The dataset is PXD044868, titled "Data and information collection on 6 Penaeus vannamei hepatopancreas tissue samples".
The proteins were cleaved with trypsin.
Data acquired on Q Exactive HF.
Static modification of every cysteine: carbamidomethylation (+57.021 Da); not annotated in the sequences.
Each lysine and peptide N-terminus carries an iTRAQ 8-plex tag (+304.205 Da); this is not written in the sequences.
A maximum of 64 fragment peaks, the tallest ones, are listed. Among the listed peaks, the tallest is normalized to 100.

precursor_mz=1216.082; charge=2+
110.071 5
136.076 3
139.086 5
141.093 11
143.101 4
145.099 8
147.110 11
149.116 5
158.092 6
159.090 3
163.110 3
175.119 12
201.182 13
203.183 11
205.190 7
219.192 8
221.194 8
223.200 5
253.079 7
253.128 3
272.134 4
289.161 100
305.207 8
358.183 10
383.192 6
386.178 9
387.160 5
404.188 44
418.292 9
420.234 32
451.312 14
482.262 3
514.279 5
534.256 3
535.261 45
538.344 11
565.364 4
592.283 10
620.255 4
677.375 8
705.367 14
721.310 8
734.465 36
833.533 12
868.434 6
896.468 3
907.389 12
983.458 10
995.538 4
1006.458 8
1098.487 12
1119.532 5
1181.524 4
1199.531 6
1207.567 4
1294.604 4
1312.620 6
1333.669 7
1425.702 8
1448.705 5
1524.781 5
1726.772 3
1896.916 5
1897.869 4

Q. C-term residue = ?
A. It is arginine (R).

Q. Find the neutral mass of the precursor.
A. It comes to 2430.149 Da, via (m/z − 1.00728) × 2.

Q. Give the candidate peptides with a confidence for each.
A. DN[Deamidated]GLYDDTIIVWTTDN[Deamidated]GGR, probability 99%

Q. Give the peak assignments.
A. 175.119: y1, 289.161: y3, 404.188: y4, 620.255: y6, 721.310: y7, 907.389: y8, 1006.458: y9, 1119.532: y10, 1333.669: y12, 1448.705: y13, 1726.772: y15, 420.234: b1, 535.261: b2, 592.283: b3, 705.367: b4, 868.434: b5, 983.458: b6, 1098.487: b7, 1199.531: b8, 1312.620: b9, 1425.702: b10, 1524.781: b11, 158.092: y1-NH3, 272.134: y3-NH3, 386.178: y4-H2O, 387.160: y4-NH3, 1181.524: b8-H2O, 1294.604: b9-H2O, 677.375: a4, 1207.567: precursor-NH3²⁺, 136.076: Y immonium, 159.090: W immonium

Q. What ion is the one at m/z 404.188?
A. That peak, m/z 404.188, is y4: the last 4 residues (NGGR), charge 1+.